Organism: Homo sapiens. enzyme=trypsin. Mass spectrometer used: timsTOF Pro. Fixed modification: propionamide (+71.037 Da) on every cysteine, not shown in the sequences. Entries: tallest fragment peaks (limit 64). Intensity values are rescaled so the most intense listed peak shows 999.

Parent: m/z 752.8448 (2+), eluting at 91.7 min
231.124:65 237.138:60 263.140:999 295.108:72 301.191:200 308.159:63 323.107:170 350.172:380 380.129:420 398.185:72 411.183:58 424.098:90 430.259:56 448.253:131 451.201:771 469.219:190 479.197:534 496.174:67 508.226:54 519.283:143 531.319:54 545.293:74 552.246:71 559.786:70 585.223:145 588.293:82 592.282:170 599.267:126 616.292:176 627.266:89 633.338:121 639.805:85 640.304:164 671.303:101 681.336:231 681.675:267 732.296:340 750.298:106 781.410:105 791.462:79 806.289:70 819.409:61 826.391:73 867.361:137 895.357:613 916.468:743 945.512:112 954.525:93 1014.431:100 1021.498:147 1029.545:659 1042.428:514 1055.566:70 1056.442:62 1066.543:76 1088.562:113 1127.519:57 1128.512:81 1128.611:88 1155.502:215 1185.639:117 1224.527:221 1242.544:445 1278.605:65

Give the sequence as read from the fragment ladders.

Precursor: m/z 752.8448; charge: 2+; neutral mass: 1503.675 Da.

b series, N-terminal end first, starting from the mass of a proton (1.007):
b2 237.138: +236.131 = possibly H + V (order not shown)
b3 411.183: +174.045 = C(+71.04)
b4 585.223: +174.040 = C(+71.04)
b5 732.296: +147.073 = F
b6 895.357: +163.061 = Y
b7 1042.428: +147.071 = F
b8 1155.502: +113.074 = L/I
b9 1242.544: +87.042 = S
(MH+ - H2O) less the final b ion: 244.13 = possibly F + P, or L/I + M (order not shown)

The steps fix [gap 236.131]CCFYFLS[gap 244.13], where a mass stands for residues that they leave open. Leu and Ile weigh the same, so both are written L.

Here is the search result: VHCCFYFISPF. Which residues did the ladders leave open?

The gap of 236.131 is VH, calculated 236.127.
The gap of 244.13 is PF, calculated 244.121.
Calculated mass 1503.668 Da; observed 1503.675 Da.

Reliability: near certain
Identified fragments: y2 at 263.140; b6 at 895.357; b7 at 1042.428; b9 at 1242.544; y3 at 350.172; b5 at 732.296; b9-H2O at 1224.527; b8 at 1155.502; b4 at 585.223; a6 at 867.361; a7 at 1014.431; b2 at 237.138; b3 at 411.183; a8 at 1127.519